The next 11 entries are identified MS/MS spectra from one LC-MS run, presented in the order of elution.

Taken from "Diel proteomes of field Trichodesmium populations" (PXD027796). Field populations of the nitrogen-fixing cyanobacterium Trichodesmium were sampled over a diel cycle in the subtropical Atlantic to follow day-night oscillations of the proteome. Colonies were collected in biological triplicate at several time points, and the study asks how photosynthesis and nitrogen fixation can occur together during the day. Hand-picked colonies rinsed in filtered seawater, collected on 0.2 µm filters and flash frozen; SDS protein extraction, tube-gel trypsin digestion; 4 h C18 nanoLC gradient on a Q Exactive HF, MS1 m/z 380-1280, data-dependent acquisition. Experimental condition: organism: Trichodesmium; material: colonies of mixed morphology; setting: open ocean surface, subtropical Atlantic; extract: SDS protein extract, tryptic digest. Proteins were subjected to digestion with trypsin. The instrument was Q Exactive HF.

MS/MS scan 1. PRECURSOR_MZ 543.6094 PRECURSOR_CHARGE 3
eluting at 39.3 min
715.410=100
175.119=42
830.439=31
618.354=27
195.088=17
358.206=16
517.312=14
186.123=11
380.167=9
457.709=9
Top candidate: HGGGAFSGKDPTKVDR
How sure: 0.90
Assigned peaks: 175.119 y1; 517.312 y4; 618.354 y5; 715.410 y6; 358.206 y6 2+; 830.439 y7; 195.088 b2; 380.167 b5; 457.709 b10 2+; 186.123 GK internal

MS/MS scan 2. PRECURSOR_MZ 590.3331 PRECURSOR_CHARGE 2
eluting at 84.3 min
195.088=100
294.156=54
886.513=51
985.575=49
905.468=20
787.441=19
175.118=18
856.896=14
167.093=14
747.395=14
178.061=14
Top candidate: GHVVNIGSIAGR
How sure: 0.90
Assigned peaks: 175.118 y1; 787.441 y8; 886.513 y9; 985.575 y10; 195.088 b2; 294.156 b3; 167.093 a2

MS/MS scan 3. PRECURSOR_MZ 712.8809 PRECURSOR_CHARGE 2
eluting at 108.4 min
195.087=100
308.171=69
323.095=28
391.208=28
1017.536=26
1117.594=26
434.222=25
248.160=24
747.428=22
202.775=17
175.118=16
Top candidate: HGLTPILC(+57.02)VGETK
How sure: 0.90
Assigned peaks: 248.160 y2; 434.222 y4; 1117.594 y10; 195.087 b2; 308.171 b3; 391.208 b4-H2O

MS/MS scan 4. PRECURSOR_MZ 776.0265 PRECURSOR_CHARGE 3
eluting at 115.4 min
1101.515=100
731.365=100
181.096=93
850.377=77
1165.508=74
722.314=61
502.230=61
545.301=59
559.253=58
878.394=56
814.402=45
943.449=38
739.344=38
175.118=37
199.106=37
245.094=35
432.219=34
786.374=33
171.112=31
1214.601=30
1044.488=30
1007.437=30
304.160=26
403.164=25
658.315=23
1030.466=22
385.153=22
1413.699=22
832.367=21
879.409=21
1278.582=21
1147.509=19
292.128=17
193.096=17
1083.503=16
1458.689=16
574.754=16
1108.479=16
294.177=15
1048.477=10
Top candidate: M(+15.99)PSAVGYQPTLGTEM(+15.99)GELQER
How sure: 0.99
Assigned peaks: 175.118 y1; 304.160 y2; 432.219 y3; 545.301 y4; 731.365 y6; 878.394 y7; 1007.437 y8; 1108.479 y9; 1165.508 y10; 1278.582 y11; 245.094 b2; 403.164 b4; 502.230 b5; 559.253 b6; 722.314 b7; 850.377 b8; 1048.477 b10; 814.402 y7-CH4SO; 943.449 y8-CH4SO; 1044.488 y9-CH4SO; 1101.515 y10-CH4SO; 1147.509 y10-H2O; 1214.601 y11-CH4SO; 1458.689 y13-H2O; 181.096 b2-CH4SO; 385.153 b4-H2O; 658.315 b7-CH4SO; 786.374 b8-CH4SO; 832.367 b8-H2O; 1030.466 b10-H2O; 171.112 AV internal; 199.106 PT internal; 292.128 YQ internal

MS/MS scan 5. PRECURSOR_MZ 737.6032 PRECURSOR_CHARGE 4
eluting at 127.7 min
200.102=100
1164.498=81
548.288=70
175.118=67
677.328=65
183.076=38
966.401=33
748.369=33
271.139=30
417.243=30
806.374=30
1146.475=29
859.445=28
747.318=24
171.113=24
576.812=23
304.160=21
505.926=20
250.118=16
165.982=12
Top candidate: AQAETGEIKGHYLNVTAPTC(+57.02)EEMLER
How sure: 0.90
Assigned peaks: 175.118 y1; 304.160 y2; 417.243 y3; 548.288 y4; 677.328 y5; 806.374 y6; 966.401 y7; 1164.498 y9; 200.102 b2; 271.139 b3; 1146.475 y9-H2O; 183.076 b2-NH3; 748.369 b14-NH3 2+

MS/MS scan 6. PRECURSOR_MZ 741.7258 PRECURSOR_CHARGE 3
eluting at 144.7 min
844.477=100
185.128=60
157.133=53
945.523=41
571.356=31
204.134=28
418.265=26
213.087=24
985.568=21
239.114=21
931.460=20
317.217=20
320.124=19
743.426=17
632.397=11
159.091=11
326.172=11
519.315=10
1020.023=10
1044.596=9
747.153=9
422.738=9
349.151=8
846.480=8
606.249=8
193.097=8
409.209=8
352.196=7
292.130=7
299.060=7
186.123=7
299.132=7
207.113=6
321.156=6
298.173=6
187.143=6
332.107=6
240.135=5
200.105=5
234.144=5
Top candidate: IAYGGAQEKFNVTPDLTTLGK
How sure: 0.90
Assigned peaks: 204.134 y2; 317.217 y3; 418.265 y4; 519.315 y5; 632.397 y6; 844.477 y8; 422.738 y8 2+; 945.523 y9; 1044.596 y10; 1020.023 y19 2+; 185.128 b2; 186.123 y2-H2O; 157.133 a2; 213.087 PD internal; 292.130 AYG internal; 298.173 VTP internal; 326.172 PDL internal; 349.151 AYGG internal

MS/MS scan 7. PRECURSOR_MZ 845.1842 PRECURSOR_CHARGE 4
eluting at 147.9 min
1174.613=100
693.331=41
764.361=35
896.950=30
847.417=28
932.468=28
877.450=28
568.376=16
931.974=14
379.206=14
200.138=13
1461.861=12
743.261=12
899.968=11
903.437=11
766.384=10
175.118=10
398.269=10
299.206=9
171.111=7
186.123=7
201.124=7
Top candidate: AKVVGIDLGTTNSC(+57.02)VAVM(+15.99)EGGKPTVIANAEGFR
How sure: 0.90
Assigned peaks: 175.118 y1; 379.206 y3; 693.331 y6; 764.361 y7; 877.450 y8; 1174.613 y11; 931.974 y18 2+; 200.138 b2; 299.206 b3; 398.269 b4; 568.376 b6; 899.968 y18-CH4SO 2+; 171.111 GI internal; 186.123 GK internal; 201.124 TV internal; 932.468 y18 2+ M+1

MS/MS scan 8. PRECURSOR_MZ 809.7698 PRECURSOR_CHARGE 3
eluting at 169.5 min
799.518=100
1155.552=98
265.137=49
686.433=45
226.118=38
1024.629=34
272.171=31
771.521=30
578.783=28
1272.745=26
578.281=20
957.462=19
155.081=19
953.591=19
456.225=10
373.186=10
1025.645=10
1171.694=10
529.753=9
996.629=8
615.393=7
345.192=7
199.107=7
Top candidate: RVVLFALPGAFTPTC(+57.02)SSTHLPR
How sure: 0.90
Assigned peaks: 272.171 y2; 957.462 y8; 529.753 y9 2+; 1155.552 y10; 578.281 y10 2+; 615.393 b5; 686.433 b6; 799.518 b7; 953.591 b9; 1024.629 b10; 1171.694 b11; 1272.745 b12; 771.521 a7; 996.629 a10; 155.081 PG internal; 199.107 TP internal; 226.118 PGA internal; 373.186 PGAF internal; 578.783 y10 2+ M+1

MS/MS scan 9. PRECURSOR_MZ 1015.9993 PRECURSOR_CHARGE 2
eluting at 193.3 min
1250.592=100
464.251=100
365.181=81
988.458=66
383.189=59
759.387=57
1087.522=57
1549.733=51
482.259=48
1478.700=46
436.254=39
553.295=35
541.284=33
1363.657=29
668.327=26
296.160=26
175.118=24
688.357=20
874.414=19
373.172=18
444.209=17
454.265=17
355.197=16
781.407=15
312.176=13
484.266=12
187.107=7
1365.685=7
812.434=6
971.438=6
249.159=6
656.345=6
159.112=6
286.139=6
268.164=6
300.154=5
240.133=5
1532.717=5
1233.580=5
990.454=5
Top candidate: (-17.03)-QLASVADLYVNDAFGTAHR
How sure: 0.99
Assigned peaks: 175.118 y1; 312.176 y2; 484.266 y4; 541.284 y5; 688.357 y6; 759.387 y7; 874.414 y8; 988.458 y9; 1087.522 y10; 1250.592 y11; 1363.657 y12; 1478.700 y13; 1549.733 y14; 296.160 b3; 383.189 b4; 482.259 b5; 553.295 b6; 668.327 b7; 781.407 b8; 971.438 y9-NH3; 1532.717 y14-NH3; 365.181 b4-H2O; 464.251 b5-H2O; 268.164 a3; 355.197 a4; 454.265 a5; 159.112 SV-CO internal; 187.107 SV internal; 286.139 VAD internal; 300.154 ADL internal; 373.172 SVAD internal

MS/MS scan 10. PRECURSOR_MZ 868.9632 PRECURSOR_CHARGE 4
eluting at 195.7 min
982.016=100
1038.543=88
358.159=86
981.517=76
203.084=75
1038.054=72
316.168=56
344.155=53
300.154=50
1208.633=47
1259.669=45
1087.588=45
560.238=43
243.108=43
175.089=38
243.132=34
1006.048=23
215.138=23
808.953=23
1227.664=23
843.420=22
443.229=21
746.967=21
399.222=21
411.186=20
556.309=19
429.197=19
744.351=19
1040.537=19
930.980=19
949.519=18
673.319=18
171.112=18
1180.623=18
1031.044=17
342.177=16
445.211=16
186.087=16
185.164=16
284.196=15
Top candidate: AMLEDIAVLTGGQVITEDAGLKLENAKLDM(+15.99)LGK
How sure: 0.90
Assigned peaks: 808.953 y15 2+; 930.980 y17 2+; 981.517 y18 2+; 1038.054 y19 2+; 1087.588 y20 2+; 1208.633 y23 2+; 203.084 b2; 316.168 b3; 445.211 b4; 560.238 b5; 673.319 b6; 744.351 b7; 843.420 b8; 1006.048 y19-CH4SO 2+; 175.089 a2; 171.112 AV internal; 186.087 GQ internal; 215.138 LT internal; 243.108 GGQ internal; 243.132 LE internal; 284.196 IAV internal; 300.154 DIA internal; 342.177 GGQV internal; 344.155 TGGQ internal; 358.159 LED internal; 399.222 DIAV internal; 429.197 EDIA internal; 982.016 y18 2+ M+1

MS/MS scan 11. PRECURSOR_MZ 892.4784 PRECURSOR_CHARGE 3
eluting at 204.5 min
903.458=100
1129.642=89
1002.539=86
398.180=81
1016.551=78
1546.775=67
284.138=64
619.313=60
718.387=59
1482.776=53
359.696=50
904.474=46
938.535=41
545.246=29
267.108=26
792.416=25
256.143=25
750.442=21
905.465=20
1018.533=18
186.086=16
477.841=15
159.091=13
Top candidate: HEPVGVVGQIIPWNFPLLM(+15.99)QAWK
How sure: 0.90
Assigned peaks: 792.416 y6; 1002.539 y8; 1546.775 y12; 267.108 b2; 619.313 b6; 718.387 b7; 359.696 b7 2+; 903.458 b9; 1016.551 b10; 1129.642 b11; 1482.776 y12-CH4SO; 186.086 GQ internal; 256.143 PW-CO internal; 284.138 PW internal; 398.180 PWN internal; 545.246 PWNF internal; 159.091 Imm-W